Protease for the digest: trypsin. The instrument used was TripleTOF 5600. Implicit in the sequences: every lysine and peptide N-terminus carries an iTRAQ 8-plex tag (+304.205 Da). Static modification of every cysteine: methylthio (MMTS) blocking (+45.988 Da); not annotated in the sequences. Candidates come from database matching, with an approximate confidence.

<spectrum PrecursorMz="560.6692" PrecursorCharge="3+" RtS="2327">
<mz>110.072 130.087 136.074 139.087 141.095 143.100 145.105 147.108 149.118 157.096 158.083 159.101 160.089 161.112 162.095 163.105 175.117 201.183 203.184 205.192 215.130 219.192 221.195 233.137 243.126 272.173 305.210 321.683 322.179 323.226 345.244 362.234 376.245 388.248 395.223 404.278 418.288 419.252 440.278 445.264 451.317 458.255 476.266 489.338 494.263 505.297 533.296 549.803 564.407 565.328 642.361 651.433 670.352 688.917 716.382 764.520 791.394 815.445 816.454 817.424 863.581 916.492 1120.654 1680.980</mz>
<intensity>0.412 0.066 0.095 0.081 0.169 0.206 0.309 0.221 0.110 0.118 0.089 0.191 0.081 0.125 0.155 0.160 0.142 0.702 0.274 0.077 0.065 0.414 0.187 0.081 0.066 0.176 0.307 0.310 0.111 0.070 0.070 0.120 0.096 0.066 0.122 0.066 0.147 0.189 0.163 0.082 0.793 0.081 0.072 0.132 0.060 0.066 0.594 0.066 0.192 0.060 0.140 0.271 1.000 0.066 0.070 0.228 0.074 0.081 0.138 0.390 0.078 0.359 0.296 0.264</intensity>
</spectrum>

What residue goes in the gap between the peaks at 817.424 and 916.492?
Between the peaks lies a gap of 99.068, matching valine (V), for which the residue mass is 99.068.

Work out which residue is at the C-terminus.
Lysine, written K.

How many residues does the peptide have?
10 residues long.

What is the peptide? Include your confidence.
1. NGGHFVISIK (confidence 0.90)

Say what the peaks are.
Imm-H = 110.072 | tag ion = 305.210 | b1 = 419.252 | y1 = 451.317 | a3 = 505.297 | b3 = 533.296 | b8-H2O²⁺ = 549.803 | y2 = 564.407 | a4 = 642.361 | y3 = 651.433 | b4 = 670.352 | y4 = 764.520 | b5 = 817.424 | y5 = 863.581 | b6 = 916.492

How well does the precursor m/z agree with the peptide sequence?
Against the calculated m/z of 560.6733, the error is -7.3 ppm.

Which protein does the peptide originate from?
rRNA 2'-O-methyltransferase fibrillarin (FBL, P22087), residues 256 to 265.

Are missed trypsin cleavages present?
Zero missed sites.

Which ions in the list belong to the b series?
b1, b3, b4, b5 and b6.